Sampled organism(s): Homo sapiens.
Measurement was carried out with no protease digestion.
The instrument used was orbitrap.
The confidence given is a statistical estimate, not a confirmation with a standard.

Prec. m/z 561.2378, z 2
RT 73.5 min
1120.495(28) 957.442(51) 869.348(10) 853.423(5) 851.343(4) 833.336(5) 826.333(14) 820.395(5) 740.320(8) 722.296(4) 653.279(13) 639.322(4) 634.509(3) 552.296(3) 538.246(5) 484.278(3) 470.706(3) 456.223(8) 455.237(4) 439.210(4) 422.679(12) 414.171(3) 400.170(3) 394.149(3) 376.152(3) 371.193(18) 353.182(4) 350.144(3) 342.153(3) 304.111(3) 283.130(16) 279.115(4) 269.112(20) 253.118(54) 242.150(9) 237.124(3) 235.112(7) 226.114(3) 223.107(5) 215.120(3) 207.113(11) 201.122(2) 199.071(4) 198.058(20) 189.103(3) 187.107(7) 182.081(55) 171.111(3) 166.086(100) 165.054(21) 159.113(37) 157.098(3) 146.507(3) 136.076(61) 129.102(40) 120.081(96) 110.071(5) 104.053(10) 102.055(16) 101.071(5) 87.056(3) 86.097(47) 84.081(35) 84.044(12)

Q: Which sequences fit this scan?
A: KMFMDSESF
How sure: secure, 99%

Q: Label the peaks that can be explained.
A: y1 (166.086); y2 (253.118); b4 (538.246); b5 (653.279); b6 (740.320); b7 (869.348); y2-H2O (235.112); b6-H2O (722.296); b7-H2O (851.343); internal-SES (304.111); immonium E-H2O (84.044); immonium K-NH3 (84.081); immonium E (102.055); immonium M (104.053); immonium F (120.081)

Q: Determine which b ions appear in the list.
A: b4, b5, b6 and b7.

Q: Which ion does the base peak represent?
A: The peak at m/z 166.086 is y1: the last residue (F), charge 1+.

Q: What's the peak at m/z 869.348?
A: At m/z 869.348: b7, corresponding to the first 7 residues (KMFMDSE), charge 1+.

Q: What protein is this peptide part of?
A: Phosphatidylinositide phosphatase SAC2 (INPP5F, Q9Y2H2), residues 168 to 176.